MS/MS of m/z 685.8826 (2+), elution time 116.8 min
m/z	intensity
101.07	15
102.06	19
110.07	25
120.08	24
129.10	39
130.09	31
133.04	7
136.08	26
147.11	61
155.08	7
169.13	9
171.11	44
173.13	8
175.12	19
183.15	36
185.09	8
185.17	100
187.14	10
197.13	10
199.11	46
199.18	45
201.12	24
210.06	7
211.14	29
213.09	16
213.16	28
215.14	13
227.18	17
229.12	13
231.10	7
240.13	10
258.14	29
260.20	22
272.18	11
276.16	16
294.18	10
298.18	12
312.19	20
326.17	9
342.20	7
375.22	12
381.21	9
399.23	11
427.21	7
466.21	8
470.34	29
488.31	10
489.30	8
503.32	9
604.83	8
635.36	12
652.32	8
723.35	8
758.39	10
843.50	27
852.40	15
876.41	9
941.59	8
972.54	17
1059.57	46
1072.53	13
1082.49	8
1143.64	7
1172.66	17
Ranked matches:
#1 TPLSEGVAQLVEK (confidence 99%)
Chemical formula: C60H103N15O21; Monoisotopic mass: 1369.7453 Da; Precursor mass error: +3.9 ppm; Matched intensity: 42%; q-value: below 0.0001; Protein match: Transmembrane protein (CELE_R03H10.2, Q9GYM4); Protein positions: 265-277; Taxon: Caenorhabditis elegans; Precursor neutral mass: 1369.751 Da; Order taken from the database: G6-Q9
Peak annotations:
- 101.07: Imm-Q
- 102.06: Imm-E
- 129.10: y1-18
- 130.09: y1-17
- 147.11: y1
- 171.11: a2
- 199.11: b2
- 258.14: y2-18
- 276.16: y2
- 294.18: b3-18
- 298.18: PLS internal
- 312.19: b3
- 342.20: LVE internal
- 375.22: y3
- 381.21: b4-18
- 399.23: b4
- 488.31: y4
- 635.36: y12(2+)
- 843.50: y8
- 972.54: y9
- 1059.57: y10
- 1172.66: y11

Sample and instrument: The study's record names Caenorhabditis elegans and Homo sapiens. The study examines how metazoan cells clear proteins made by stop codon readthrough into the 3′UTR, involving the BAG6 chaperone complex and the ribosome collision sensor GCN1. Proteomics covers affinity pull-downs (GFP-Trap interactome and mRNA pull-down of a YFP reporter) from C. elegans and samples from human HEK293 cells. Proteins were digested with trypsin. Measured on Q Exactive HF (HCD).